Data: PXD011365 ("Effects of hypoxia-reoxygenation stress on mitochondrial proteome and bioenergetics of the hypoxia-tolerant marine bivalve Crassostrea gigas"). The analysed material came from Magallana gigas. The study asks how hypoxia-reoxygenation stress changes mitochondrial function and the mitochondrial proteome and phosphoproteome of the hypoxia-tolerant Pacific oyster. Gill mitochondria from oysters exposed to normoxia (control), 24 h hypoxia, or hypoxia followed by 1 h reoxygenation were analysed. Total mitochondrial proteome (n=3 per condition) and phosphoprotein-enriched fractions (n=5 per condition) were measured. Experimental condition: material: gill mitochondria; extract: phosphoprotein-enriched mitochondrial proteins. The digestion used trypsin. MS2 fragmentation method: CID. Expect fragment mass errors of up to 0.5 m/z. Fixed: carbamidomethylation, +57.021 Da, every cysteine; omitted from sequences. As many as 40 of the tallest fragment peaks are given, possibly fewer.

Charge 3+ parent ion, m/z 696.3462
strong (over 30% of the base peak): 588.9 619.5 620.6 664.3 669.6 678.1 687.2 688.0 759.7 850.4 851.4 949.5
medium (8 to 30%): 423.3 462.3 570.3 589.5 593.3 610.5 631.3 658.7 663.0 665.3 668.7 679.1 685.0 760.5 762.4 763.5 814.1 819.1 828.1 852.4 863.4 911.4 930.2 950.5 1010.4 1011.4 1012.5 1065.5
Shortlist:
#1 LDGFHPDEVKVSVSDGMVR (confident, 99%)
Modifications: none
Theoretical neutral mass: 2086.0153 Da
Cleavages seen: 11 of 18
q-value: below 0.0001
Neutral mass: 2086.017 Da
Residues whose order the peaks leave open: G3-F4, P6-E8, S14-D15, G16-R19
Interpreted peaks: 462.3 = y4, 588.9 = y11^2, 610.5 = b11-H2O^2, 619.5 = b11^2, 620.6 = y17^3, 658.7 = y18^3, 663.0 = b12^2, 664.3 = y6, 665.3 = y6 M+1, 759.7 = y14^2, 763.5 = y7, 819.1 = y15-H2O^2, 828.1 = y15^2, 850.4 = y8, 851.4 = y8 M+1, 911.4 = b8, 930.2 = y17^2, 949.5 = y9, 950.5 = y9 M+1, 1010.4 = b9, 1011.4 = b9 M+1